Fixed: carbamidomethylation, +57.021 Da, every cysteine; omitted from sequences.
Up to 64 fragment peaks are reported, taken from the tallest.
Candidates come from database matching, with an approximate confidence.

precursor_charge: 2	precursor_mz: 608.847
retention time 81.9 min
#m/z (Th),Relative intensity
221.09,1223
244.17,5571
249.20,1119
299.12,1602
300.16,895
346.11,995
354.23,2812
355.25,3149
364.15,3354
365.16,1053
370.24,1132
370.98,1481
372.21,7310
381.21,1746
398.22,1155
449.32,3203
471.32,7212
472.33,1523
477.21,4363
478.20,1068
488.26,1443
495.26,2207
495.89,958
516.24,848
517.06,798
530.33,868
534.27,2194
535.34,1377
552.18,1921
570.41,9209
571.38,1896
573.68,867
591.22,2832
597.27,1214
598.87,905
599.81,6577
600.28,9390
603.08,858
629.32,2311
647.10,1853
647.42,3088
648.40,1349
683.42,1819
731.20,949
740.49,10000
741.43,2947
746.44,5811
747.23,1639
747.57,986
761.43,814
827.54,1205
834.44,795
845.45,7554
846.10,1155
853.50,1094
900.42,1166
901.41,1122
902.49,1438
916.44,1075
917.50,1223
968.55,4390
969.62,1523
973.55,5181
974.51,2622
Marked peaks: y2 +PK at 244.17 | y3 +Q at 372.21 | y4 +V at 471.32 | y5 +V at 570.41 | y6 +L at 683.42 | y7 +G at 740.49 | y7++ at 370.98 | y8 +L at 853.50 | y9 +D at 968.55 | b2 +FT at 249.20 | b3 +D at 364.15 | b4 +L at 477.21 | b5 +G at 534.27 | b6 +L at 647.42 | b7 +V at 746.44 | b8 +V at 845.45 | b9 +Q at 973.55 | y3-H2O at 354.23 | y3-NH3 at 355.25 | b3-H2O at 346.11 | b5-H2O at 516.24 | b6-H2O at 629.32 | b8-H2O at 827.54 | a2 at 221.09 | prec-H2O++ at 599.81 | b3 isotope at 365.16 | y4 isotope at 472.33 | b4 isotope at 478.20 | y5 isotope at 571.38 | b6 isotope at 648.40 | y7 isotope at 741.43 | y9 isotope at 969.62 | b9 isotope at 974.51
Assignment: FTDLGLVVQPK (0.99)
Molecular formula: C57H93N13O16; Calculated mass: 1215.6863 Da; Explained intensity: 70%; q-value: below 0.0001; Protein: Procollagen-proline 4-dioxygenase (AB1Y20_017205, A0AB34I7U6); Residues: 458-468; Organism: Prymnesium parvum; Precursor neutral mass: 1215.679 Da; Residues whose order the peaks leave open: F1-T2, P10-K11

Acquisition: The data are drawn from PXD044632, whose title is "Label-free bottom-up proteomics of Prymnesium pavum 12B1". The material is from Prymnesium parvum. Experimental condition: strain: 12B1; material: lyophilized cell pellet; extract: tryptic peptides (urea/SDS lysate). Digestion of the proteins employed trypsin. Mass spectrometer Orbitrap Fusion, fragmentation CID. The fragment scans are low resolution (about ±0.5 m/z).